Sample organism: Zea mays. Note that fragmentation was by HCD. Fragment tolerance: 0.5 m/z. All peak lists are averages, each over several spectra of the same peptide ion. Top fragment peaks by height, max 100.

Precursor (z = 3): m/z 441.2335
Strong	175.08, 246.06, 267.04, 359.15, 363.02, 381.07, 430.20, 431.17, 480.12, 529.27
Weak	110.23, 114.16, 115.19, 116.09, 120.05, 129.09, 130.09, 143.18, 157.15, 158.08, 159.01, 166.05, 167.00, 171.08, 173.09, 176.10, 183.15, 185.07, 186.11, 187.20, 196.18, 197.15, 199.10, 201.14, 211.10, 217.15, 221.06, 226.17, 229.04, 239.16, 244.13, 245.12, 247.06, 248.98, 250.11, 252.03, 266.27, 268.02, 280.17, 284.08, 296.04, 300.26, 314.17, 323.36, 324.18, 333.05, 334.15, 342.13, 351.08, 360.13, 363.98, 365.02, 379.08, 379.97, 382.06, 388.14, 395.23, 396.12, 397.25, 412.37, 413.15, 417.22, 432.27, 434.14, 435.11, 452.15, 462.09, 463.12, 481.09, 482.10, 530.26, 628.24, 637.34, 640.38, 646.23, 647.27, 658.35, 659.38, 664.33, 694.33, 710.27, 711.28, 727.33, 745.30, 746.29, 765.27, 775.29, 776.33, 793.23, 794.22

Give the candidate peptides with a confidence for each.
EHNVPSEVALAR - very high, 99%

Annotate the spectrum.
y4 = 430.20, b3 = 381.07, b4 = 480.12, y3 = 359.15, y1 = 175.08, b2 = 267.04, y5 = 529.27, b3-H2O = 363.02, y2 = 246.06, y4+i = 431.17, b4-H2O = 462.09, y2-NH3 = 229.04, a4 = 452.15, b4+i = 481.09, b2-H2O = 248.98, y6 = 658.35, b7 = 793.23, y5+i = 530.26, b3+i = 382.06, y3+i = 360.13, b3-H2O+i = 363.98, y7 = 745.30, y7+i = 746.29, y6+i = 659.38, b6 = 664.33, b7+i = 794.22

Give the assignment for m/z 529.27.
The ion at m/z 529.27 is y5, corresponding to the last 5 residues (VALAR), charge 1+.